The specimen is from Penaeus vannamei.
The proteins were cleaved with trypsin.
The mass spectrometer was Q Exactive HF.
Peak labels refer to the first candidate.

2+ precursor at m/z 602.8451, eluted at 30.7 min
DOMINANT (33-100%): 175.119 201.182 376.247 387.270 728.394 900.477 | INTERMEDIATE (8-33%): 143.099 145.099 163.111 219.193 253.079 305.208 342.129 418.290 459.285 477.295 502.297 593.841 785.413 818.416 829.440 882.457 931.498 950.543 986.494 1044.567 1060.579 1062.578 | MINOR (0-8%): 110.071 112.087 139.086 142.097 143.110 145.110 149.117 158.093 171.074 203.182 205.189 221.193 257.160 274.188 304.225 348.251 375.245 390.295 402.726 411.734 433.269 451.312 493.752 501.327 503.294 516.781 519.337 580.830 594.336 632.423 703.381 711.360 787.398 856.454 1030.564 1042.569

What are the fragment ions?
175.119,y1+ +R
274.188,y2+ +V
387.270,y3+ +L
502.297,y4+ +D
728.394,y6+ +PE
829.440,y7+ +T
376.247,b1+ +(+304.21)-A
477.295,b2+ +T
703.381,b4+ +PE
818.416,b5+ +D
931.498,b6+ +L
1030.564,b7+ +V
158.093,y1-NH3+
257.160,y2-NH3+
711.360,y6-NH3+
459.285,b2-H2O+
348.251,a1+
593.841,parent-H2O++
594.336,parent-NH3++
342.129,internal PED
112.087,imm(R-NH3)

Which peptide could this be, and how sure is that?
(+304.21)-ATPEDLVR [near certain, 98%]

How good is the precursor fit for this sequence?
From the calculated m/z, 602.8456, an error of -0.8 ppm follows.